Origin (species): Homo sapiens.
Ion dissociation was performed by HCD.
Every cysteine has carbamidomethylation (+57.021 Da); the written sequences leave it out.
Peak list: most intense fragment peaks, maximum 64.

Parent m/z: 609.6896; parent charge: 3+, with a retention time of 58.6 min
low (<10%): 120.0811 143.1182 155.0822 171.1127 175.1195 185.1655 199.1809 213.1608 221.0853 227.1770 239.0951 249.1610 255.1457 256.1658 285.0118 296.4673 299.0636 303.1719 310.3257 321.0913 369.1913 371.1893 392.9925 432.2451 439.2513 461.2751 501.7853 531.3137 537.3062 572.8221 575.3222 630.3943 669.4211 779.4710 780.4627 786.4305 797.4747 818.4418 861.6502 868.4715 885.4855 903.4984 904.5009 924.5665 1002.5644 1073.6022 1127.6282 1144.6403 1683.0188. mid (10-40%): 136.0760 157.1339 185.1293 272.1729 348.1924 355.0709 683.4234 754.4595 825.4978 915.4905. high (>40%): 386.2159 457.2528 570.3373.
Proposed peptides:
  ALYLNGATVVAALIANPR (confidence 99%)
PTMs: none
Formula: C83H139N23O23
Intensity explained: 76%
Protein: Membrane-associated transporter protein (SLC45A2, Q9UMX9)
Neutral mass: 1826.047 Da
Order not shown by the fragments: A1-L2, G6-V9
What each peak is:
457.2528	y4
570.3373	y5
386.2159	y3
683.4234	y6
272.1729	y2
754.4595	y7
825.4978	y8
157.1339	a2
136.0760	imm(Y)
185.1293	b2
348.1924	b3
175.1195	y1
1144.6403	b12
885.4855	b9-H2O
255.1457	y2-NH3
199.1809	internal-LI-CO
903.4984	b9
369.1913	y3-NH3
924.5665	y9
1002.5644	b10
461.2751	b4
1073.6022	b11
227.1770	internal-LI
256.1658	internal-AAL
575.3222	b5
143.1182	internal-VA-CO
171.1127	internal-VA